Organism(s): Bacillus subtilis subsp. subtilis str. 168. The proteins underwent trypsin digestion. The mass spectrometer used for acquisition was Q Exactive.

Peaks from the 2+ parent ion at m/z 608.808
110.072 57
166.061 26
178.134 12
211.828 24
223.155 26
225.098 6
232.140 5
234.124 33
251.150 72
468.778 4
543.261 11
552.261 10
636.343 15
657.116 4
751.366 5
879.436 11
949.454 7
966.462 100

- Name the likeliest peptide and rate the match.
    LHSQDYQIGR (very high, 99%)

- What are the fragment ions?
  m/z 232.14: y2 +GR
m/z 636.34: y5 +YQI
m/z 751.37: y6 +D
m/z 879.44: y7 +Q
m/z 966.46: y8 +S
m/z 552.26: y9++ +H
m/z 251.15: b2 +LH
m/z 543.26: y9-H2O++
m/z 223.16: a2
m/z 225.10: internal HS
m/z 110.07: H immonium